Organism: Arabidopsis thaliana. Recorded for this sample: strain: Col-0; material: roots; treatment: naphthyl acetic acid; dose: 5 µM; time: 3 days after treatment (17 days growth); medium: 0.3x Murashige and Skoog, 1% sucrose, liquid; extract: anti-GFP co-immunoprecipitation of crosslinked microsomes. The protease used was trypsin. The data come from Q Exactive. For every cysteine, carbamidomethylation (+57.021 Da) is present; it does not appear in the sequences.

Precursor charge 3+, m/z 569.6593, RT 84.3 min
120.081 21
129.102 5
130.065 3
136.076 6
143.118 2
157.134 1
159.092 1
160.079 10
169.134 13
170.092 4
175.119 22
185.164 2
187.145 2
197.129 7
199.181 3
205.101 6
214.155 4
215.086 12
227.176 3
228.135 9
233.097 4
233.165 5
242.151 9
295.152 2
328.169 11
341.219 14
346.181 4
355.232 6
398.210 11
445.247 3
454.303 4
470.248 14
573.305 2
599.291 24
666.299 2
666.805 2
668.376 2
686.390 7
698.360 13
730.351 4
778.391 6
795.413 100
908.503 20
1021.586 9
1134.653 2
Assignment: MTLVQLIIPVESAHR (confidence 0.99)
PTMs: none
Elemental formula: C76H131N21O21S
Precursor error: +0.7 ppm
Matched intensity: 83%
Backbone bonds with an ion: 11 of 14
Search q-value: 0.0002
Order not shown by the fragments: M1-T2, S12-H14
Peak labels:
m/z 795.413: y7
m/z 599.291: y5
m/z 175.119: y1
m/z 908.503: y8
m/z 341.219: int LVQ
m/z 470.248: y4
m/z 698.360: y6
m/z 169.134: int PV-28
m/z 215.086: b2-18
m/z 398.210: y7^2
m/z 328.169: b3-18
m/z 1021.586: y9
m/z 242.151: int QL
m/z 228.135: int VQ
m/z 197.129: int PV
m/z 686.390: b6
m/z 205.101: a2
m/z 778.391: y7-17
m/z 355.232: int QLI
m/z 233.097: b2
m/z 214.155: int QL-28
m/z 346.181: b3
m/z 454.303: int LVQL
m/z 199.181: int LI-28
m/z 445.247: b4
m/z 227.176: int LI
m/z 573.305: b5
m/z 1134.653: y10
m/z 668.376: b6-18
m/z 295.152: y2-17